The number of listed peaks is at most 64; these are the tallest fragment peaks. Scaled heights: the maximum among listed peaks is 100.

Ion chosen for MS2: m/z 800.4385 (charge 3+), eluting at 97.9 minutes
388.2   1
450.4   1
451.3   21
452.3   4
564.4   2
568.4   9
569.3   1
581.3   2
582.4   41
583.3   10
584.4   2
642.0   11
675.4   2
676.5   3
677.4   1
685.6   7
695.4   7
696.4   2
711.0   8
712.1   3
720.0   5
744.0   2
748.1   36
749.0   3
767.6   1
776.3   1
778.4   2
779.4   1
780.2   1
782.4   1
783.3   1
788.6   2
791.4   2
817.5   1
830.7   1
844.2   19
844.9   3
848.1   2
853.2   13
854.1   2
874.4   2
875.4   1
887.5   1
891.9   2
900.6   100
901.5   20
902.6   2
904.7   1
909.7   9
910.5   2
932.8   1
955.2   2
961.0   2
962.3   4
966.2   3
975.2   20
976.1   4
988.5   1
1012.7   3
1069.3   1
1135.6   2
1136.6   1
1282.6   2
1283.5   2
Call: [TMTpro]-EIQAQNFFSSFTLMK[TMTpro] [99%]
Modifications: a TMTpro tag on the N-terminus and a TMTpro tag on K15 | Formula: C98[13C]14H173N21[15N]4O30S | Mass error: +3.5 ppm | Explained intensity: 69% | Bonds covered: 7 of 14 | Source protein: N-acetyl-D-glucosamine kinase (NAGK, Q9UJ70) | Neutral mass: 2398.294 Da | Stretches of unproven order: E1-Q5, N6-F7, S10-T12
Ions assigned: y(1) 451.3, y(2) 582.4, y(3) 695.4, b(5) 874.4, b(7) 1135.6, b(7)++ 568.4, b(8) 1282.6, b(8)++ 642.0, b(9)++ 685.6, b(12)++ 853.2, b(13)++ 909.7, y(6)-H2O 1012.7, b(9)-H2O++ 676.5, b(10)-H2O++ 720.0, b(12)-H2O++ 844.2, b(13)-H2O++ 900.6, b(14)-H2O++ 966.2, b(14)++ or y(14)-NH3++ 975.2, y(1) isotope 452.3, y(2) isotope 583.3, y(3) isotope 696.4, b(5) isotope 875.4, b(7) isotope 1136.6, b(8) isotope 1283.5

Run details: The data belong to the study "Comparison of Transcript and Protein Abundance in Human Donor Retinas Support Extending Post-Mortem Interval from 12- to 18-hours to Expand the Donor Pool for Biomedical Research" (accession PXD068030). The sample comes from Homo sapiens. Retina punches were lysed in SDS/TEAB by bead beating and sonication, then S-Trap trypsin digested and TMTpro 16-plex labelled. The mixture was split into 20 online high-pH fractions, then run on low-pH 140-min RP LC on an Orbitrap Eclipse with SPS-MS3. The sample: material: retina (macular punch inferior to fovea); mixed in multiplex: post-mortem interval 12 h and 18 h, 7 donors; fraction: high pH fraction 35% acetonitrile. Protein cleavage by trypsin. Instrument and fragmentation method: Orbitrap Eclipse, CID. Expect fragment mass errors of up to 0.5 m/z.